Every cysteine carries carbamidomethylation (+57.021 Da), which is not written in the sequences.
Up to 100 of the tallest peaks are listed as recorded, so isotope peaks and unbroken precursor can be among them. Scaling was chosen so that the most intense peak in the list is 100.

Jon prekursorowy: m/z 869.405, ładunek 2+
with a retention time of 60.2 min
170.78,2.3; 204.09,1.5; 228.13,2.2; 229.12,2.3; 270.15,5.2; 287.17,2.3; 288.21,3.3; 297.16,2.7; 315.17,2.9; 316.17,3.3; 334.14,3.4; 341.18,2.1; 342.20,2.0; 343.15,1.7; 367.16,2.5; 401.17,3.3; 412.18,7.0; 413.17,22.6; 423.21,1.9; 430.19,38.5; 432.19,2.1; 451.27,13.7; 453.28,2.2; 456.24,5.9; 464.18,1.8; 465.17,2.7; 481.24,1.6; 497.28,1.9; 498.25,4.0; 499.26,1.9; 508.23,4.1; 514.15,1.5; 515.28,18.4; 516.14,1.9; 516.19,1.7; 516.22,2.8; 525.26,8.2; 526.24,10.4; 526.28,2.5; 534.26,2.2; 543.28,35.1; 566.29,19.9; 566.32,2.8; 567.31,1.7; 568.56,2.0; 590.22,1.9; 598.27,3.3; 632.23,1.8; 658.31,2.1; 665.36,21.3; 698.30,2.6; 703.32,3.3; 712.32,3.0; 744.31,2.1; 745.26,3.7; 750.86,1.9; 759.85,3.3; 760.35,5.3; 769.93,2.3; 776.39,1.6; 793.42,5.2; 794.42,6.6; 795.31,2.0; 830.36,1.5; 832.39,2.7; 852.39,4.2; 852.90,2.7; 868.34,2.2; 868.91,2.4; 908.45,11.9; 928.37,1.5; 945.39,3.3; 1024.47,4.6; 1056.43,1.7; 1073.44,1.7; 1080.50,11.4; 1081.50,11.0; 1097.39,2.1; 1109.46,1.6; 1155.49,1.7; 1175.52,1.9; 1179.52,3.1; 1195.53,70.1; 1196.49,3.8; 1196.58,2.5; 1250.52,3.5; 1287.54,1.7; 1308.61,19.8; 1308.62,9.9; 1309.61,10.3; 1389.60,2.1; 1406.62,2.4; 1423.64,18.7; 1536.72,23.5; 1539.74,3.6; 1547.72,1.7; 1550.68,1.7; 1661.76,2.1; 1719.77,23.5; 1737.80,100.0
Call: SPQTETWDVEFRDK (possible)
Neutral mass: 1736.795 Da
Fragment matches: 776.39 y6-NH3+, 793.42 y6+, 830.36 b7+, 908.45 y7+, 928.37 b8-NH3+, 945.39 b8+, 1155.49 b10-H2O+, 1536.72 y12-NH3+, 1737.80 prec+

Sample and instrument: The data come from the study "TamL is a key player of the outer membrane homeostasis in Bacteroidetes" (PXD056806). The sample was taken from Flavobacterium johnsoniae. Recorded for this sample: medium: CYE medium. Digestion was done with trypsin. The data come from timsTOF Pro.